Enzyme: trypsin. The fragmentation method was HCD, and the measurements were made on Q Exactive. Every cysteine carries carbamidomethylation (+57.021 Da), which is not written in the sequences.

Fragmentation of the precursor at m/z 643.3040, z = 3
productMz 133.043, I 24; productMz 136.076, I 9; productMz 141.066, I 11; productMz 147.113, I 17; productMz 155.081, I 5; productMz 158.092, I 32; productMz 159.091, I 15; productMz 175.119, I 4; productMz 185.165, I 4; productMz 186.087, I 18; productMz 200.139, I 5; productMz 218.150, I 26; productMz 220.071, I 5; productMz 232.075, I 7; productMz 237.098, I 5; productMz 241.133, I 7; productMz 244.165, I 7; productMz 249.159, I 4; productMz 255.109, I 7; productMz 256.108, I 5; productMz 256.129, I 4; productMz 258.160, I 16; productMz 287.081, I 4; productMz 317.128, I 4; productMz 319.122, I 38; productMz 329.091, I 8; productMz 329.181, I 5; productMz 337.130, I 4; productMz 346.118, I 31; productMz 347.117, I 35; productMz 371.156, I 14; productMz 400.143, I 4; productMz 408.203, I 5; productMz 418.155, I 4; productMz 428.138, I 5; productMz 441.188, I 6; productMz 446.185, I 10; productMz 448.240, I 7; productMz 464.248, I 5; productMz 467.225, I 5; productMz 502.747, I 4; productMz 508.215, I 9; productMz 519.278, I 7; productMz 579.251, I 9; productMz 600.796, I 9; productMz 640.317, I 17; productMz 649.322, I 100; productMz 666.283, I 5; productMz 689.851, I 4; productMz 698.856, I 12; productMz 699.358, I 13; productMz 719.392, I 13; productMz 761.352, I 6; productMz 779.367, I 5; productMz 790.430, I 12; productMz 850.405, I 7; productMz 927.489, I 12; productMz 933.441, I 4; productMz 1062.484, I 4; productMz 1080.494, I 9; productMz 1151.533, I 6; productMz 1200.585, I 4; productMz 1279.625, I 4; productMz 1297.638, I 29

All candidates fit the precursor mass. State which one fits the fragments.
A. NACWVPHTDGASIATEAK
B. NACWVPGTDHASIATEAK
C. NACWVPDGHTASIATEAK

B = NACWVPGTDHASIATEAK. b and y ion matches: 13 for A, 15 for B and 13 for C.

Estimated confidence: 0.99
Peak assignments: y1 at 147.113 | y2 at 218.150 | y4 at 448.240 | y5 at 519.278 | y7 at 719.392 | y8 at 790.430 | y9 at 927.489 | y9^2+ at 464.248 | y12 at 1200.585 | y12^2+ at 600.796 | y13 at 1297.638 | y13^2+ at 649.322 | y14^2+ at 698.856 | b2 at 186.087 | b3 at 346.118 | y2-H2O at 200.139 | y3-H2O at 329.181 | y13-H2O at 1279.625 | y13-H2O^2+ at 640.317 | y14-H2O^2+ at 689.851 | b3-NH3 at 329.091 | a2 at 158.092 | internal PG at 155.081 | internal AC at 232.075 | internal PGT at 256.129 | internal CW-CO at 319.122 | internal CW at 347.117 | internal PGTD at 371.156 | internal ACW at 418.155 | internal CWV at 446.185 | internal PGTDH at 508.215 | internal PGTDHA at 579.251 | immonium C(cam) at 133.043 | immonium W at 159.091 | y14^2+ iso1 at 699.358